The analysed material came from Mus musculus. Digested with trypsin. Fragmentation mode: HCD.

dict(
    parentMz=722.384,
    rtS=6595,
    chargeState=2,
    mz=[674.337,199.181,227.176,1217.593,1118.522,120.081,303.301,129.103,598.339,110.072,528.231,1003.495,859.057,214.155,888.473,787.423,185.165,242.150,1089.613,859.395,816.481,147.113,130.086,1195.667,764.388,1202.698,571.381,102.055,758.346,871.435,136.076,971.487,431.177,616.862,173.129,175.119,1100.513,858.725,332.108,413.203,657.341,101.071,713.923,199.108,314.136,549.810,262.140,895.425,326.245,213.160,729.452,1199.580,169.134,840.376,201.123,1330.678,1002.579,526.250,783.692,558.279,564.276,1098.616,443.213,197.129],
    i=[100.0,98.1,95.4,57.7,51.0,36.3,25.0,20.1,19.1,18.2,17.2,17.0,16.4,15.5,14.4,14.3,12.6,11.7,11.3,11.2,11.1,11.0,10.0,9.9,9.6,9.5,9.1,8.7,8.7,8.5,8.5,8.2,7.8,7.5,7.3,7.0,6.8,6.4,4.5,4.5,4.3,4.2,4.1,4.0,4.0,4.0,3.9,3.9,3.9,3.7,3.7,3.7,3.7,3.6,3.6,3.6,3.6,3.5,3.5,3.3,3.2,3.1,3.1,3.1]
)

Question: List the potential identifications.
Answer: ILVDDTLPSEVDK, probability 99%

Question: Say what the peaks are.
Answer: y6 at 674.34, a2 at 199.18, b2 at 227.18, y11 at 1217.59, y10 at 1118.52, y1-H2O at 129.10, internal PSEVD at 528.23, y9 at 1003.50, y8 at 888.47, y7 at 787.42, internal LV-CO at 185.17, y1 at 147.11, y1-NH3 at 130.09, immonium E at 102.06, y8-NH3 at 871.44, internal VDDT at 431.18, y10-H2O at 1100.51, internal DDT at 332.11, internal PSEV at 413.20, b6 at 657.34, internal PSE at 314.14, y2 at 262.14, b3 at 326.25, internal LV at 213.16, y11-H2O at 1199.58, y12 at 1330.68, internal LVDD at 443.21

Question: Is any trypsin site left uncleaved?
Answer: None were missed.

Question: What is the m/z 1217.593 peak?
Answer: The peak at m/z 1217.593 comes from y11, that is, the last 11 residues (VDDTLPSEVDK), charge 1+.

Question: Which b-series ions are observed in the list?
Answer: b2, b3 and b6.

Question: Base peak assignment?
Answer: The ion y6 accounts for m/z 674.337: the last 6 residues (PSEVDK), charge 1+.